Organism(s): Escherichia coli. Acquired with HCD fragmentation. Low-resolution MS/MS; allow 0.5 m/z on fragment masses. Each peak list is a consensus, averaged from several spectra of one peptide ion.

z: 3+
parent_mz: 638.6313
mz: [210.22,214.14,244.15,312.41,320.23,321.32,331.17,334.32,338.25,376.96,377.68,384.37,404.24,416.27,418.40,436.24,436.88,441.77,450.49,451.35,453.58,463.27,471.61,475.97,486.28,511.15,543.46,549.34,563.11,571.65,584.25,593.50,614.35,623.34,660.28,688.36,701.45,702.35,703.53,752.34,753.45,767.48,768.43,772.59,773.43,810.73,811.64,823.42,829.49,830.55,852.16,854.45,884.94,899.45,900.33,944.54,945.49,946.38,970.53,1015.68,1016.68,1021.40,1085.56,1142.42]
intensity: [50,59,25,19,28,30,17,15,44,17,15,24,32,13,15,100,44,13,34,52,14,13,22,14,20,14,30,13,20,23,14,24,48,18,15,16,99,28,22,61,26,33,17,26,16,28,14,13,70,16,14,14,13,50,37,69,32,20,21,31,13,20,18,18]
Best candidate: FM[+15.9949]GRDEFADGASYL[+6.0201]QGK
Confidence: secure, 99%
Modified residues: oxidation on M2 and a heavy SILAC label on L14; Elemental formula: C77[13C]6H122N22O28S; Protein: Ketol-acid reductoisomerase (NADP(+)) (ilvC, P05793); Residues: 22-38; Organism: Escherichia coli; Order not shown by the fragments: F1-M2, G3-D5, L14-K17
Annotation: 312.41 [b5^2+], 376.96 [b6^2+], 450.49 [b7^2+], 451.35 [y4], 543.46 [b9^2+], 571.65 [b10^2+], 614.35 [y5], 623.34 [b5], 701.45 [y6], 702.35 [y6 M+1], 752.34 [b6], 753.45 [b6 M+1], 772.59 [y7], 773.43 [y7 M+1], 810.73 [y15^2+], 829.49 [y8], 830.55 [y8 M+1], 899.45 [b7], 900.33 [b7 M+1], 944.54 [y9], 945.49 [y9 M+1], 970.53 [b8], 1015.68 [y10], 1016.68 [y10 M+1], 1085.56 [b9], 1142.42 [b10]